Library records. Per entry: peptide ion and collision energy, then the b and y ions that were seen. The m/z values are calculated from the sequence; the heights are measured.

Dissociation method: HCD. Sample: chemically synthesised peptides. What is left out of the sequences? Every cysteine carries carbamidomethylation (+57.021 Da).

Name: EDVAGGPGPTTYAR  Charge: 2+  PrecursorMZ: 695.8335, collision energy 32
175.119:6 "y1",245.077:53 "b2",246.156:4 "y2",
344.145:23 "b3",409.219:6 "y3",415.182:2 "b4",
431.725:31 "y8(2+)",460.235:9 "y9(2+)",488.746:3 "y10(2+)",
510.267:6 "y4",524.265:3 "y11(2+)",529.225:2 "b6",
573.799:1 "y12(2+)",611.315:3 "y5",708.367:25 "y6",
765.389:18 "y7",862.442:85 "y8",919.463:41 "y9",
976.485:100 "y10",1047.522:63 "y11",1146.590:4 "y12"

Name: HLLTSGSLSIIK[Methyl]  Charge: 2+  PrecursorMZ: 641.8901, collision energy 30
161.128:5 "y1",251.150:78 "b2",274.213:5 "y2",
364.234:11 "b3",387.297:2 "y3",465.282:2 "b4",
474.329:3 "y4",674.445:2 "y6",731.466:8 "y7",
818.498:16 "y8",896.484:3 "b9",919.546:40 "y9",
1032.630:100 "y10",1145.714:23 "y11"

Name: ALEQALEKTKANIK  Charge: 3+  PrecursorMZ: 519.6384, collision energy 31
147.113:10 "y1",185.128:29 "b2",260.197:4 "y2",
314.171:4 "b3",374.240:2 "y3",401.761:4 "y7(2+)",
442.230:3 "b4",445.277:4 "y4",466.282:4 "y8(2+)",
513.267:3 "b5",522.824:11 "y9(2+)",558.343:27 "y10(2+)",
573.372:2 "y5",622.372:28 "y11(2+)",649.359:1 "b12(2+)",
674.420:6 "y6",686.893:100 "y12(2+)",743.435:12 "y13(2+)",
802.515:5 "y7",931.557:5 "y8",1044.641:2 "y9",
1115.678:2 "y10"

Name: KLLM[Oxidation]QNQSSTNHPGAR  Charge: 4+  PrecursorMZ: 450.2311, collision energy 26
175.119:3 "y1",200.619:18 "y4(2+)",242.186:8 "b2",
251.657:5 "b4(2+)",269.148:6 "y5(2+)",303.178:5 "y3",
326.170:9 "y6(2+)",355.270:26 "b3",372.707:15 "b6(2+)",
376.694:21 "y7(2+)",400.230:66 "y4",420.210:62 "y8(2+)",
436.737:11 "b7(2+)",463.726:100 "y9(2+)",480.253:3 "b8(2+)",
481.885:7 "y13(3+)",502.306:16 "b4",519.579:3 "y14(3+)",
527.755:10 "y10(2+)",537.289:12 "y5",584.776:8 "y11(2+)",
630.364:10 "b5",651.332:7 "y6",744.407:8 "b6",
752.380:4 "y7",839.412:4 "y8",926.444:1 "y9"

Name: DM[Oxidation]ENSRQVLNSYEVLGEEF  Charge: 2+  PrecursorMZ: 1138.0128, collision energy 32
166.086:43 "y1",263.070:22 "b2",295.129:28 "y2",
392.112:9 "b3",424.171:8 "y3",481.193:18 "y4",
545.253:26 "b9(2+)",594.277:51 "y5",602.275:29 "b10(2+)",
645.791:94 "b11(2+)",693.345:11 "y6",727.322:22 "b12(2+)",
749.288:28 "b6",791.844:52 "b13(2+)",841.378:14 "b14(2+)",
877.347:34 "b7",976.415:75 "b8",1089.499:100 "b9",
1203.542:48 "b10",1290.574:22 "b11",1453.638:11 "b12",
1582.680:9 "b13"

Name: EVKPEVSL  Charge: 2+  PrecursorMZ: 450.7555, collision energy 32
132.102:100 "y1",219.134:91 "y2",229.118:6 "b2",
357.213:5 "b3",454.266:20 "b4",544.298:6 "y5",
583.309:8 "b5",672.393:21 "y6",682.377:11 "b6",
769.409:6 "b7"

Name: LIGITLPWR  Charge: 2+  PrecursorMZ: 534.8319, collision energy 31
175.119:5 "y1",227.175:20 "b2",284.197:16 "b3",
397.281:1 "b4",458.251:12 "y3",498.329:1 "b5",
571.335:7 "y4",672.383:38 "y5",785.467:5 "y6",
842.488:100 "y7",955.572:4 "y8"

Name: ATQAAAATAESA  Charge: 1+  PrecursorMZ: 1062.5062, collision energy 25
173.092:1 "b2",301.151:9 "b3",306.130:2 "y3",
372.188:23 "b4",377.167:2 "y4",443.225:47 "b5",
478.214:5 "y5",514.262:91 "b6",549.251:14 "y6",
585.299:100 "b7",620.289:17 "y7",686.347:77 "b8",
691.326:11 "y8",757.384:43 "b9",762.363:6 "y9",
886.427:62 "b10",890.421:2 "y10",973.458:30 "b11"

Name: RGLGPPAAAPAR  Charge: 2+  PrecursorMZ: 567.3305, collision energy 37
175.119:100 "y1",214.130:3 "b2",246.156:2 "y2",
289.674:11 "b6(2+)",325.193:15 "b7(2+)",343.209:17 "y3",
360.711:11 "b8(2+)",375.716:21 "y8(2+)",384.235:17 "b4",
396.230:4 "b9(2+)",404.227:2 "y9(2+)",414.246:8 "y4",
444.756:1 "b10(2+)",481.288:4 "b5",485.283:8 "y5",
556.320:7 "y6",578.341:2 "b6",649.378:25 "b7",
653.373:31 "y7",720.415:33 "b8",750.426:28 "y8",
791.452:76 "b9",807.447:28 "y9",888.505:3 "b10",
920.531:16 "y10",959.542:25 "b11",977.553:44 "y11"

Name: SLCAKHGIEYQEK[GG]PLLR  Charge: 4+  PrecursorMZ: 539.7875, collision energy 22
175.119:4 "y1",201.123:12 "b2",249.674:21 "y4(2+)",
288.203:3 "y2",349.176:3 "b6(2+)",361.154:3 "b3",
370.742:7 "y5(2+)",429.877:2 "b11(3+)",435.264:3 "y6(2+)",
498.340:100 "y4",498.750:3 "b9(2+)",532.955:2 "y12(3+)",
553.603:75 "b13(3+)",575.653:2 "y13(3+)",580.282:4 "b10(2+)",
580.825:3 "y8(2+)",599.332:7 "y14(3+)",623.649:5 "b15(3+)",
644.311:12 "b11(2+)",652.676:69 "y15(3+)",661.344:3 "b16(3+)",
708.832:19 "b12(2+)",740.478:5 "y5",829.901:16 "b13(2+)",
869.520:4 "y6"

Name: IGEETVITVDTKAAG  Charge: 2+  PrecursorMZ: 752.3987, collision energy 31
147.076:8 "y2",171.113:54 "b2",218.114:6 "y3",
300.155:72 "b3",346.208:35 "y4",429.198:46 "b4",
447.256:62 "y5",530.246:25 "b5",562.283:57 "y6",
629.314:51 "b6",661.352:38 "y7",679.364:11 "b13(2+)",
714.883:5 "b14(2+)",742.398:12 "b7",762.399:100 "y8",
843.446:6 "b8",875.483:98 "y9",942.514:5 "b9",
974.552:34 "y10",1075.599:26 "y11",1204.642:18 "y12",
1390.706:11 "y14"

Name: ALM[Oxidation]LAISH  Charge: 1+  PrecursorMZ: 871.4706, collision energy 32
156.077:37 "y1",185.128:9 "b2",243.109:86 "y2",
332.164:94 "b3",356.193:48 "y3",427.230:44 "y4",
445.248:54 "b4",516.285:100 "b5",540.314:13 "y5",
687.349:14 "y6"